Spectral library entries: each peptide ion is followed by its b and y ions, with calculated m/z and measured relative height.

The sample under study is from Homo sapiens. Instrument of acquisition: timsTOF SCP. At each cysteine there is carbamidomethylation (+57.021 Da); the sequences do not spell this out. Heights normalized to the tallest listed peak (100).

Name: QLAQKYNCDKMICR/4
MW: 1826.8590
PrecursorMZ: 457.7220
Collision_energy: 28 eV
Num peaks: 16
290.141 61 y4++
313.187 5 b3
335.150 81 y2
354.188 78 y5++
441.246 40 b4
448.234 45 y3
491.717 60 y7++
548.738 25 y8++
561.256 26 b9++
579.274 100 y4
630.270 44 y9++
694.318 39 y10++
707.369 31 y5
822.396 53 y6
982.427 20 y7
1096.470 14 y8

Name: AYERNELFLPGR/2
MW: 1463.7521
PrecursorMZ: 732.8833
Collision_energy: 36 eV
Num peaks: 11
235.108 56 b2
329.193 57 y3
442.277 50 y4
520.251 62 b4
589.346 100 y5
634.294 45 b5
702.430 64 y6
763.337 60 b6
876.421 22 b7
1136.573 30 b9
1290.648 42 b11

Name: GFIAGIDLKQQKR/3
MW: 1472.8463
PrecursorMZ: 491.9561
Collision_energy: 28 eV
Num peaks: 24
205.097 13 b2
303.214 11 y2
318.181 10 b3
344.217 24 y5++
389.218 2 b4
400.759 22 y6++
431.272 45 y3
458.269 10 b9++
458.272 12 y7++
514.814 12 y8++
543.325 100 y9++
559.324 5 b6
559.331 73 y4
578.844 44 y10++
586.327 5 b11++
635.385 22 y11++
650.375 3 b12++
687.426 41 y5
800.510 27 y6
915.530 12 b9
915.537 43 y7
1028.621 2 y8
1085.643 2 y9
1156.680 5 y10

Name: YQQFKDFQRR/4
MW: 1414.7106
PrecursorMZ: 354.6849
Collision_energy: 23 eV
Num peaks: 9
230.143 28 y3++
292.129 20 b2
303.677 35 y4++
361.191 100 y5++
425.238 74 y6++
459.279 13 y3
498.772 30 y7++
562.802 35 y8++
606.347 35 y4

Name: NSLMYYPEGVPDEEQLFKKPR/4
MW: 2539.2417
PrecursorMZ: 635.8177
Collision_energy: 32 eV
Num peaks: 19
272.172 54 y2
315.166 100 b3
338.219 50 y5++
400.267 51 y3
446.207 53 b4
458.790 28 y7++
528.362 39 y4
587.833 95 y9++
609.270 29 b5
645.346 57 y10++
675.430 62 y5
693.872 92 y11++
743.407 34 y12++
771.917 36 y13++
772.333 20 b6
788.514 14 y6
884.965 14 y15++
916.573 19 y7
1045.615 15 y8

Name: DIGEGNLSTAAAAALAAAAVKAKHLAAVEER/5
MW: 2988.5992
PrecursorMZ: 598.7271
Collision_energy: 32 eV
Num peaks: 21
286.140 99 b3
304.162 78 y2
394.219 42 y7++
415.182 100 b4
433.204 45 y3
562.315 70 y10++
586.247 11 b6
603.310 25 y5
626.362 42 y11++
674.347 37 y6
675.896 66 y12++
699.331 57 b7
746.933 99 y14++
782.452 50 y15++
786.363 57 b8
787.431 73 y7
817.970 9 y16++
874.513 54 y17++
910.031 24 y18++
924.490 23 y8
1052.585 48 y9

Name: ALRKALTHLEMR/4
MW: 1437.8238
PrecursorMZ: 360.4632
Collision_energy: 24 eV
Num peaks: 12
306.159 72 y2
341.230 83 b3
343.176 93 y5++
435.202 79 y3
469.325 96 b4
485.761 88 y8++
540.362 46 b5
548.286 100 y4
653.446 68 b6
685.345 65 y5
754.493 28 b7
786.393 33 y6

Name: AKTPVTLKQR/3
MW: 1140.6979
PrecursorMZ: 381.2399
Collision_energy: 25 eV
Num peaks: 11
303.178 50 y2
323.206 50 y5++
372.740 40 y6++
421.266 69 y7++
431.272 23 y3
497.308 44 b5
535.838 7 y9++
544.357 20 y4
645.404 40 y5
744.473 100 y6
841.525 52 y7

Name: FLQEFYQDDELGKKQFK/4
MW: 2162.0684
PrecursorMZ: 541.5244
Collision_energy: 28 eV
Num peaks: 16
261.160 70 b2
294.181 31 y2
368.229 100 y6++
389.218 51 b3
422.240 35 y3
489.293 68 y8++
518.261 44 b4
546.806 60 y9++
550.335 38 y4
604.320 72 y10++
665.329 96 b5
668.349 70 y11++
735.451 52 y6
749.880 27 y12++
848.535 10 y7
977.578 21 y8

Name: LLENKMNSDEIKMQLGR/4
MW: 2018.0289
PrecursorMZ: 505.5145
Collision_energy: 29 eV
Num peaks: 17
345.224 58 y3
366.713 39 y6++
423.255 46 y7++
473.283 75 y4
487.776 47 y8++
588.806 37 y10++
598.356 58 b5
604.324 93 y5
645.827 100 y11++
711.347 21 y12++
729.396 37 b6
732.419 82 y6
775.395 43 y13++
832.416 37 y14++
845.503 63 y7
974.545 18 y8
1089.572 8 y9

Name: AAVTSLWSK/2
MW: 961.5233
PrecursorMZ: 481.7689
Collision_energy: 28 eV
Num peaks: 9
234.145 37 y2
242.150 11 b3
420.224 100 y3
533.308 45 y4
620.340 34 y5
721.388 97 y6
729.393 12 b7
820.456 6 y7
891.493 47 y8

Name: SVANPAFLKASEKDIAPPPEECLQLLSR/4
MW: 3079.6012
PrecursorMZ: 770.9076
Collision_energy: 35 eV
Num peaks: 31
258.145 45 b3
262.151 26 y2
372.188 11 b4
375.235 37 y3
445.250 27 y7++
469.241 40 b5
488.319 77 y4
540.278 6 b6
616.378 31 y5
622.819 44 y10++
671.345 72 y11++
672.370 50 b13++
687.346 39 b7
719.872 100 y12++
729.462 25 y6
729.883 30 b14++
755.390 55 y13++
786.425 28 b15++
800.430 27 b8
821.944 34 b16++
869.446 53 y15++
870.470 56 b17++
889.492 36 y7
918.996 36 b18++
967.523 5 b19++
1018.535 46 y8
1032.044 30 b20++
1096.565 24 b21++
1147.578 5 y9
1244.630 32 y10
1341.683 12 y11

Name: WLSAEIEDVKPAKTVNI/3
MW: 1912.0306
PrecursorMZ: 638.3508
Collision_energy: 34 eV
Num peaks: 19
246.145 82 y2
300.171 50 b2
446.261 72 y4
458.240 85 b4
485.308 96 y9++
574.356 24 y5
586.303 38 b10++
587.282 81 b5
607.343 69 y11++
645.393 41 y6
663.885 78 y12++
670.348 100 b12++
728.406 68 y13++
742.446 72 y7
807.441 67 y15++
863.983 50 y16++
870.541 24 y8
969.609 69 y9
1084.636 42 y10

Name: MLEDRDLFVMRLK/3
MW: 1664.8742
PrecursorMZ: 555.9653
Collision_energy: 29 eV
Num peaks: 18
245.132 34 b2
323.707 86 y5++
374.174 52 b3
397.241 50 y6++
416.298 41 y3
437.210 30 b7++
453.783 84 y7++
547.338 48 y4
589.347 74 y9++
646.407 48 y5
646.861 95 y10++
711.382 56 y11++
760.329 39 b6
760.392 66 b12++
767.924 100 y12++
793.475 46 y6
873.413 52 b7
1020.482 38 b8